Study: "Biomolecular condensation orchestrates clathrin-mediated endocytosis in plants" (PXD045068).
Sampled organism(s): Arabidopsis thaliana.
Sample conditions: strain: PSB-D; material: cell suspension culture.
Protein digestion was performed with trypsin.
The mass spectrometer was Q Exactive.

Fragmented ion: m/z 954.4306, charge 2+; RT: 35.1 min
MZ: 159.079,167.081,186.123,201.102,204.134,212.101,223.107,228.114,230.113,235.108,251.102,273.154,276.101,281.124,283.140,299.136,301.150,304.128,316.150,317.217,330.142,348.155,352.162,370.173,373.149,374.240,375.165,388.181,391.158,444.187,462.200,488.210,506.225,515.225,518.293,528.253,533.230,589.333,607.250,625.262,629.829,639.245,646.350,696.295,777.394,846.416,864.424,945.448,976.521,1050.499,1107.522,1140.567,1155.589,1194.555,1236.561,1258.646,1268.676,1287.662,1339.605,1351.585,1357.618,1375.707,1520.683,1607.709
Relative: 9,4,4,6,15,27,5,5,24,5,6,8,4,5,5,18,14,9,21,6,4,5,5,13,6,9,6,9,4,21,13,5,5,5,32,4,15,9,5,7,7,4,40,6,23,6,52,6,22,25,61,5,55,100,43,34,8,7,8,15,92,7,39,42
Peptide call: ASAASYYSGWSMGAGSGLGK
How sure: 99%
PTMs: none | Formula: C83H122N22O28S | Calculated monoisotopic mass: 1906.8520 Da | Mass error: -2.8 ppm | Backbone bonds with an ion: 15 of 19 | Neutral mass: 1906.847 Da | Order not fixed by the main ion series: A1-A3, G15-S16, G19-K20
Fragment assignments: 204.13 -> y(2), 317.22 -> y(3), 374.24 -> y(4), 518.29 -> y(6), 589.33 -> y(7), 646.35 -> y(8), 777.39 -> y(9), 864.42 -> y(10), 1050.50 -> y(11), 1107.52 -> y(12), 1194.56 -> y(13), 1357.62 -> y(14), 1520.68 -> y(15), 1607.71 -> y(16), 230.11 -> b(3), 301.15 -> b(4), 388.18 -> b(5), 186.12 -> y(2)-H2O, 846.42 -> y(10)-H2O, 1339.61 -> y(14)-H2O, 212.10 -> b(3)-H2O, 283.14 -> b(4)-H2O, 370.17 -> b(5)-H2O, 533.23 -> b(6)-H2O, 696.30 -> b(7)-H2O, 273.15 -> a(4), 223.11 -> int. SY-CO, 251.10 -> int. SY, 276.10 -> int. SMG